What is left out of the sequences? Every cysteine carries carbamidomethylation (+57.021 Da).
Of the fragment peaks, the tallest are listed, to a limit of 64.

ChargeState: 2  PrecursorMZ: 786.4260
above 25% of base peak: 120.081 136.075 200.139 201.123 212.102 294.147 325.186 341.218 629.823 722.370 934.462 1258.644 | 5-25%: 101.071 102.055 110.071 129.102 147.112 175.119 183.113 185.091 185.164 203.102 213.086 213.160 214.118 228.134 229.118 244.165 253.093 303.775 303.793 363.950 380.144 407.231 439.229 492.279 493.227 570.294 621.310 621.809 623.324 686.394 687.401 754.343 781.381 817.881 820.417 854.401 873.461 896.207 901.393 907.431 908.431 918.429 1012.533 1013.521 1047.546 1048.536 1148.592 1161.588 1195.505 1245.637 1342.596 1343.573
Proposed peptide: ISIPNLNSTYQPPK (prob. 99%)
PTMs: none
Monoisotopic mass: 1570.8355 Da
Precursor error: +1.2 ppm
Cleavages seen: 9 of 13
Explained peaks:
Imm-Q	101.071
y1-H2O	129.102
Imm-Y	136.075
y1	147.112
b2-H2O	183.113
b2	201.123
y2	244.165
int(IPN)	325.186
y3	341.218
int(PNLN)	439.229
y11-NH3²⁺	621.310
y11-NH3²⁺ M+1	621.809
y11²⁺	629.823
y7	820.417
y8	934.462
y9	1047.546
y10	1161.588
y11	1258.644

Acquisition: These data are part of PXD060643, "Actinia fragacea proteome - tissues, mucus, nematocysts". The sample originates from Actinia fragacea. The sample: material: nematocysts; extract: SDT buffer protein extract, trypsin digest. Cleavage enzyme: trypsin. Acquisition instrument: Q Exactive HF.